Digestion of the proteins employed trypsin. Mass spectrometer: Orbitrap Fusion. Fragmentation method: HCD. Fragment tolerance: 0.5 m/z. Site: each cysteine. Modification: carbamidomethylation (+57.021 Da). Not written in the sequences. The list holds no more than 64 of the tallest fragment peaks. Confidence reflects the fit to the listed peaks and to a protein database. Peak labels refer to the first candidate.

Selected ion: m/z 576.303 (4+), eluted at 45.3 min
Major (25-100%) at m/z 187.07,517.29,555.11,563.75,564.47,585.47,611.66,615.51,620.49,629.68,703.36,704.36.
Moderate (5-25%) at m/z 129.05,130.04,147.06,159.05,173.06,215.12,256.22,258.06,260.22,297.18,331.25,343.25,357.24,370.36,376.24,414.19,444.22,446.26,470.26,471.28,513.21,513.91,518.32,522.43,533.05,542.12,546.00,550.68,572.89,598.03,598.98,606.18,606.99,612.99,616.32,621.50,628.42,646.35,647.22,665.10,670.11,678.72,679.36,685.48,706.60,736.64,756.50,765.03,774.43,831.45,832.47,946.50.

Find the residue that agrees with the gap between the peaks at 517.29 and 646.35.
The gap comes to 129.06. The residue that fits is glutamate (E), residue mass 129.04.

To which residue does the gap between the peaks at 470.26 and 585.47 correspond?
Spacing 115.21 -> aspartate (D), residue mass 115.03.

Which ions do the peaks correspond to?
130.04,y1-NH3
147.06,y1
256.22,b2
260.22,y2
331.25,y3
357.24,b3
446.26,y4
470.26,b4
517.29,y5
518.32,y5 isotope
522.43,b9 2+
572.89,b10 2+
585.47,b5
611.66,y18 3+
620.49,b11-H2O 2+
628.42,y6-H2O
629.68,b11 2+
646.35,y6
679.36,b12 2+
703.36,y7
704.36,y7 isotope
736.64,b13 2+
765.03,b14 2+
774.43,y8
831.45,y9
832.47,y9 isotope
946.50,y10

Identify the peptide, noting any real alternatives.
RVTIDKDNTTIVDGAGEADAIK
Match probability: 99%
Alternatives: nothing close

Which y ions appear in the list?
y1, y2, y3, y4, y5, y6, y7, y8, y9, y10 and y18.

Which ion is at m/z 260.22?
The peak at m/z 260.22 belongs to y2, i.e. the last 2 residues (IK), charge 1+.